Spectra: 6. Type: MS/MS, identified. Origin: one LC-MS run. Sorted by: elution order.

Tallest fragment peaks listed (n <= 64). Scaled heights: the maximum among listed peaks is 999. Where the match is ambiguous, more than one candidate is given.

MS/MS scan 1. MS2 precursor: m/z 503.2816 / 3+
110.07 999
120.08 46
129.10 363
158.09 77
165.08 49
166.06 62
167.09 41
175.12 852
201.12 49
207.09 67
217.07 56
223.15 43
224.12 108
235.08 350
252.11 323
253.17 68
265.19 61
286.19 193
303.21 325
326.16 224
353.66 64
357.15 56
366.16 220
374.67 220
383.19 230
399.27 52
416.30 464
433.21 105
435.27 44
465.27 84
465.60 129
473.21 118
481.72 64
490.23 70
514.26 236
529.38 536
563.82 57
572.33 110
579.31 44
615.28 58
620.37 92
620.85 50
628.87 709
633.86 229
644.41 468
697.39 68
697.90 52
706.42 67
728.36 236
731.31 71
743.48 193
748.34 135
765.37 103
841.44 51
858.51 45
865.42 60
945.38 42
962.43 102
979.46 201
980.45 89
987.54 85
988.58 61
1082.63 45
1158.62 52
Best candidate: NHLREDVDLIKR 99%
Ion assignments:
  110.07 imm H
  158.09 y1-17
  175.12 y1
  224.12 a2
  235.08 b2-17
  252.11 b2
  265.19 y4^2
  286.19 y2-17
  303.21 y2
  374.67 b6-17^2
  383.19 b6^2
  399.27 y3-17
  416.30 y3
  465.27 y11^3
  465.60 y11^3 isotope
  481.72 b8-17^2
  490.23 b8^2
  514.26 int(LRED)
  529.38 y4
  563.82 y9-17^2
  572.33 y9^2
  628.87 y10^2
  644.41 y5
  743.48 y6
  748.34 b6-17
  765.37 b6
  858.51 y7
  962.43 b8-17
  979.46 b8
  987.54 y8

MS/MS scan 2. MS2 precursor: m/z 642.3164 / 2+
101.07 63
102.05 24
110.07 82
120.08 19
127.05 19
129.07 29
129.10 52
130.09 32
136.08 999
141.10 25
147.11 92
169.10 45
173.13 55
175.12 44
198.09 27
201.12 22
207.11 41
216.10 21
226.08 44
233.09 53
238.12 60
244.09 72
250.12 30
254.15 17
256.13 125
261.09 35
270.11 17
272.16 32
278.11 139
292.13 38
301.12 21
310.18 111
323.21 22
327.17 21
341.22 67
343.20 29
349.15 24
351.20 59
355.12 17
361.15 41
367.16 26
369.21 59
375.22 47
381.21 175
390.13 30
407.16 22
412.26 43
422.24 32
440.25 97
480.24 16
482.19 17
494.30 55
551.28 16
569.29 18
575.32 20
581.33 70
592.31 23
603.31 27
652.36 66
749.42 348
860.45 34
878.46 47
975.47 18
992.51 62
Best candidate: GAYNEPASIAYK 99%
Ion assignments:
  101.07 a2
  102.05 imm E
  129.07 b2
  129.10 y1-18
  130.09 y1-17
  136.08 imm Y
  141.10 int(PA-28)
  147.11 y1
  169.10 int(PA)
  173.13 int(SI-28)
  201.12 int(SI)
  216.10 int(NE-28)
  226.08 int(NE-18)
  238.12 int(PAS-18)
  244.09 int(NE)
  250.12 int(YN-28)
  254.15 int(ASI-18)
  256.13 int(PAS)
  272.16 int(ASI)
  278.11 int(YN)
  292.13 b3
  310.18 y2
  343.20 int(ASIA)
  349.15 int(AYN)
  369.21 int(PASI)
  375.22 y7^2
  381.21 y3
  407.16 int(YNE)
  440.25 int(PASIA)
  494.30 y4
  581.33 y5
  603.31 int(PASIAY)
  652.36 y6
  749.42 y7
  860.45 y8-18
  878.46 y8
  975.47 y9-17
  992.51 y9

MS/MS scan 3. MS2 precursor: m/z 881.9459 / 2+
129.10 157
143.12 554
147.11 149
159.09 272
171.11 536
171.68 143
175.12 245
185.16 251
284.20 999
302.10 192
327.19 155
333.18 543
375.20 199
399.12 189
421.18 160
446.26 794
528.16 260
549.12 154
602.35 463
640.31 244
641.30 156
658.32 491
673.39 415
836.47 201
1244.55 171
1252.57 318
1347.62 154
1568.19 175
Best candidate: GIIVQDDGEYAGVIGEK 99%
Ion assignments:
  129.10 y1-18
  143.12 a2
  147.11 y1
  171.11 b2
  284.20 b3
  302.10 int(DGE)
  333.18 y3
  446.26 y4
  602.35 y6
  673.39 y7
  1252.57 y12

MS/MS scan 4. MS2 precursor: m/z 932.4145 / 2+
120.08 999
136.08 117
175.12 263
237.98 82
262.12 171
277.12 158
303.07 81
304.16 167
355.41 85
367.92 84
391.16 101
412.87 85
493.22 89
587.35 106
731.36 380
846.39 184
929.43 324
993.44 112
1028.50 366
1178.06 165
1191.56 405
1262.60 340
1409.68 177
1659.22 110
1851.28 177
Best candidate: GGFEFAYVM(ox)DNLAEER 90%
Ion assignments:
  120.08 imm F
  136.08 imm Y
  175.12 y1
  262.12 b3
  277.12 int(FE)
  304.16 y2
  391.16 b4
  731.36 y6
  846.39 y7
  929.43 y8-64
  993.44 y8
  1028.50 y9-64
  1191.56 y10-64
  1262.60 y11-64
  1409.68 y12-64

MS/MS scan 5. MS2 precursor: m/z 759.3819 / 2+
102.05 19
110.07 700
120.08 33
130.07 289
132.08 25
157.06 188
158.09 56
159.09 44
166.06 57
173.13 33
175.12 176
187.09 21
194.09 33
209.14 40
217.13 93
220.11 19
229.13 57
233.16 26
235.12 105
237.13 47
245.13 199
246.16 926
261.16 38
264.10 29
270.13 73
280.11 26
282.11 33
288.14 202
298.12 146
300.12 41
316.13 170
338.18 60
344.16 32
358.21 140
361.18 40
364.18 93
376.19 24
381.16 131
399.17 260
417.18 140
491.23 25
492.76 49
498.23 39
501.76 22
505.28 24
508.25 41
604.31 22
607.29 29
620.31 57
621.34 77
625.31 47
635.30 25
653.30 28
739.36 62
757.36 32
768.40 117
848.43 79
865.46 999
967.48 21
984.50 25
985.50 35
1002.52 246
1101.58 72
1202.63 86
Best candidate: EWTVHPFLFDAR 99%
Ion assignments:
  102.05 a1
  110.07 imm H
  120.08 imm F
  158.09 y1-17
  159.09 imm W
  175.12 y1
  209.14 int(VH-28)
  217.13 int(PF-28)
  229.13 y2-17
  233.16 int(FL-28)
  235.12 int(HP)
  237.13 int(VH)
  245.13 int(PF)
  246.16 y2
  261.16 int(FL)
  288.14 a2
  298.12 b2-18
  316.13 b2
  338.18 int(TVH)
  344.16 y3-17
  358.21 int(PFL)
  361.18 y3
  376.19 y6-17^2
  399.17 b3-18
  417.18 b3
  491.23 y4-17
  492.76 y8-18^2
  498.23 b4-18
  501.76 y8^2
  505.28 int(PFLF)
  508.25 y4
  604.31 y5-17
  620.31 int(PFLFD)
  621.34 y5
  635.30 b5-18
  768.40 y6
  848.43 y7-17
  865.46 y7
  984.50 y8-18
  985.50 y8-17
  1002.52 y8
  1101.58 y9
  1202.63 y10

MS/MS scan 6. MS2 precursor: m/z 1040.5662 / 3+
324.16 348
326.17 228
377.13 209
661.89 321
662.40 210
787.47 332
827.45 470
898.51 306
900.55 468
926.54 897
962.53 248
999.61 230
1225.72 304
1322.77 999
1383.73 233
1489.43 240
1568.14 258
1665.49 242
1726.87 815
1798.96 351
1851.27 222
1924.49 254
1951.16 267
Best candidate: LVRDEITVLETNLDDAPPEVLGGLQATLK 90%
Ion assignments:
  324.16 int(PPE)
  661.89 y13^2
  787.47 y8
  827.45 b7
  900.55 y9
  926.54 b8
  999.61 y10
  1225.72 y12
  1322.77 y13
  1383.73 b12
  1726.87 b15

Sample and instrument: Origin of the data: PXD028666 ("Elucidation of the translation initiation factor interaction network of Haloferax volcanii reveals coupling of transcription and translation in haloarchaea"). The sample was prepared from Haloferax volcanii. Sample details: material: cytoplasmic extract, nickel affinity eluate; extract: His6-tag co-affinity isolation, tryptic digest. Peptides were produced with trypsin as the protease. MS/MS on LTQ Orbitrap Velos, fragmentation by HCD.